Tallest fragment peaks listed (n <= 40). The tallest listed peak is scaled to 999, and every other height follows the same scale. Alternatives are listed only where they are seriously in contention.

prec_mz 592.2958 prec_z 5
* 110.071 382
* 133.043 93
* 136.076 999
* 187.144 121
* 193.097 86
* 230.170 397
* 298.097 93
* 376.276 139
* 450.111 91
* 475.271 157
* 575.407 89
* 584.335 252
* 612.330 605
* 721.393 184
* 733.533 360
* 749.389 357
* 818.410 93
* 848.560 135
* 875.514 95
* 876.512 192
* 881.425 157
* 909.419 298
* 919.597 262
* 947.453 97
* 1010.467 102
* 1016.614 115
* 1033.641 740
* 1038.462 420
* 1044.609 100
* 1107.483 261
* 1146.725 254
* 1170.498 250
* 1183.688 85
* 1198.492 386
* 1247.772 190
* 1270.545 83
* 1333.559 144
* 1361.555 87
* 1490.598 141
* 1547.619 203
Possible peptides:
#1 [TMT6plex]-TGSHHC[Carbamidomethyl]EC[Carbamidomethyl]YEGYTLNADK[TMT6plex]K[TMT6plex]: almost certain, 99%
Mods: a TMT 6/10/11-plex tag on the N-terminus, carbamidomethylation on C6, carbamidomethylation on C8, a TMT 6/10/11-plex tag on K18 and a TMT 6/10/11-plex tag on K19 | Molecular formula: C118[13C]12H200N31[15N]3O40S2 | Theoretical neutral mass: 2956.4416 Da | Precursor error: +0.3 ppm | Bonds covered: 16 of 18 | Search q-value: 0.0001 | Protein match: Matrilin-3 (MATN3, O15232) | Protein positions: 368-386 | Taxon: Homo sapiens | Neutral mass: 2956.443 Da | Residues whose order the peaks leave open: T1-S3
Annotated peaks:
y1	376.28
y2	733.53
y3	848.56
y4	919.60
y5	1033.64
y6	1146.73
y7	1247.77
b3	475.27
b4	612.33
b5	749.39
b6	909.42
b7	1038.46
b8	1198.49
b9	1361.56
b10	1490.60
b11	1547.62
y5-NH3	1016.61
a4	584.34
a5	721.39
a6	881.43
a7	1010.47
a8	1170.50
a9	1333.56
int(HC[Carbamidomethyl])	298.10
int(C[Carbamidomethyl]EC[Carbamidomethyl])	450.11
imm H	110.07
imm C(cam)	133.04
imm Y	136.08
intact tag	230.17

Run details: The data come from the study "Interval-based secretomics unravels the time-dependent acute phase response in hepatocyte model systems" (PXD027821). Source species: Homo sapiens. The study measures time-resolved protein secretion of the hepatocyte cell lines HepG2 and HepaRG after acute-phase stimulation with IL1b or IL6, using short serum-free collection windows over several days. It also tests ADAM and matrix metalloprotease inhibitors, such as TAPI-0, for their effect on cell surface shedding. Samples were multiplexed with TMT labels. Experimental condition: material: secretome (cell culture supernatant). Digested with trypsin. Instrument | Q Exactive.